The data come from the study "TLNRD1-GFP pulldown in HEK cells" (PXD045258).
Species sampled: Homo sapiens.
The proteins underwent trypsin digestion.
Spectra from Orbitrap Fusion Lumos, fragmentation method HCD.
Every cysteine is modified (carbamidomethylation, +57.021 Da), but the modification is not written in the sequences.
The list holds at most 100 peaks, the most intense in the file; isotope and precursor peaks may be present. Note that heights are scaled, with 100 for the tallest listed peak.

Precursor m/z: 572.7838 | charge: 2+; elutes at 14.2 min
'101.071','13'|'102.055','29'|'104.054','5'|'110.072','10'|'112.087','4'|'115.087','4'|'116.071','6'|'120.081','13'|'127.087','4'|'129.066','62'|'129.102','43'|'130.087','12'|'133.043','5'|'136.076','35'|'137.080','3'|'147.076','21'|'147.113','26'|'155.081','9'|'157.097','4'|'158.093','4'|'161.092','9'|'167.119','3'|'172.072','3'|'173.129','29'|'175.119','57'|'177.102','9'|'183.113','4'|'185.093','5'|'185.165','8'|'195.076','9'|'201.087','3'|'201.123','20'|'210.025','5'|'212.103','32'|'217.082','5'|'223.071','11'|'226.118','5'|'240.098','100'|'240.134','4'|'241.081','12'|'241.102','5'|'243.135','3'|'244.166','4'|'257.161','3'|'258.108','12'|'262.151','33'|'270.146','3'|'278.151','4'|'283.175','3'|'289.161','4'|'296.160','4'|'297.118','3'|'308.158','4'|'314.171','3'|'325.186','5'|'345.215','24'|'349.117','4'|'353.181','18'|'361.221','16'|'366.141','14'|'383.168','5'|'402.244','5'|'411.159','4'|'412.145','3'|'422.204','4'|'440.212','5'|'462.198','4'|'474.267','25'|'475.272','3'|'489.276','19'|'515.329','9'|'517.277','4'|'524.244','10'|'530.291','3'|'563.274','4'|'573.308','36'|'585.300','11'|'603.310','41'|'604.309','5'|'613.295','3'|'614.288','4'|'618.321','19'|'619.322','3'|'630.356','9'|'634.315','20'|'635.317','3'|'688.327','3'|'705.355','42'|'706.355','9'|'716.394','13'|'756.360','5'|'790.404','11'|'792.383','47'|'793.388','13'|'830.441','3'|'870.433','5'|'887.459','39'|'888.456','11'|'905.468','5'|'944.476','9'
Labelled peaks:
- y1 +R, 175.119
- y2 +S, 262.151
- y3 +V, 361.221
- y4 +Q, 489.276
- y5 +E, 618.321
- y6 +S, 705.355
- y7 +S, 792.383
- y8 +L, 905.468
- b2 +(pyro)-QQ, 240.098
- b3 +L, 353.181
- b4 +S, 440.212
- y1-NH3, 158.093
- y6-NH3, 688.327
- y8-H2O, 887.459
- b2-NH3, 223.071
- b4-H2O, 422.204
- a2, 212.103
- a3, 325.186
- Q immonium, 101.071
- E immonium, 102.055
- R-NH3 immonium, 112.087
- b2 M+1, 241.102
- y5 M+1, 619.322
- y6 M+1, 706.355
- y7 M+1, 793.388
- y8-H2O M+1, 888.456
Call: (pyro)-QQLSSEQVSR (0.99)
Elemental formula: C46H77N15O19
Precursor error: +0.9 ppm
Cleavages seen: 8 of 9
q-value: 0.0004
Organism: Homo sapiens